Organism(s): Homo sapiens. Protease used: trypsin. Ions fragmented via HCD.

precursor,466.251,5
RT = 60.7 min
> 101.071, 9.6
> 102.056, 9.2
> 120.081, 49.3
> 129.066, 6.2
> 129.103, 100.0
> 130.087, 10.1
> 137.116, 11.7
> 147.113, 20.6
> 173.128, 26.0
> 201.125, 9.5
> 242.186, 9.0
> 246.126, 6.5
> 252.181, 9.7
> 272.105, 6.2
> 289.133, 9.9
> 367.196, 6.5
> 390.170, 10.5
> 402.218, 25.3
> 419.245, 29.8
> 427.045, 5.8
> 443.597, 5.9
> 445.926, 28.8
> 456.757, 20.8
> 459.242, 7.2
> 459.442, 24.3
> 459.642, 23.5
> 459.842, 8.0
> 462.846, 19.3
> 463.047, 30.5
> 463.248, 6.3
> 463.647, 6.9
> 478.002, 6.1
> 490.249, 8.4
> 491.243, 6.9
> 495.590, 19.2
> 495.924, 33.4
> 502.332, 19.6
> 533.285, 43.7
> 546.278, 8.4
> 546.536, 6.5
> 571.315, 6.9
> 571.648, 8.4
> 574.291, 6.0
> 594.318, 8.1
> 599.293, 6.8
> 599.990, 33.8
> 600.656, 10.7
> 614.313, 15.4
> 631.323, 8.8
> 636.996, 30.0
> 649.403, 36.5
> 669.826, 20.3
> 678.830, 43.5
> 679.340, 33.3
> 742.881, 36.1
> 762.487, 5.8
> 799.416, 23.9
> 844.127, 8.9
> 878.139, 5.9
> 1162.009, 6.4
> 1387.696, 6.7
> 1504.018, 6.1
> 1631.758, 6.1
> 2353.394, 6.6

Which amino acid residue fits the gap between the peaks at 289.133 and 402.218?
Observed difference: 113.085. Matching residue: leucine or isoleucine (L/I). Residue mass: 113.084.

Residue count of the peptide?
19 residues.

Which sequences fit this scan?
KC[+57.0215]IQSILKEEGEHIREMVK - 0.99

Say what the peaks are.
101.07	immonium Q
102.06	immonium E
129.10	y1-H2O
130.09	y1-NH3
147.11	y1
272.11	b2-NH3
289.13	b2
402.22	b3
456.76	y7++
462.85	precursor-NH3^5
463.05	precursor-NH3^5 M+1
463.25	precursor-NH3^5 M+2
495.59	y12+++
495.92	y12+++ M+1
533.29	y13+++
599.29	b5-H2O
599.99	y15+++
614.31	y10++
669.83	y11-H2O++
678.83	y11++
742.88	y12++
799.42	y13++

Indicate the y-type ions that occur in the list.
y1, y7, y10, y11, y12, y13 and y15.

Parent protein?
Nuclear pore complex protein Nup88 (NUP88, Q99567), residues 712 to 730.

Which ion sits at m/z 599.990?
The signal at m/z 599.990 corresponds to y15+++, namely the last 15 residues (SILKEEGEHIREMVK), charge 3+.

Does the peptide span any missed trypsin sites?
Count: 3. Location: after K1, K8 and R15.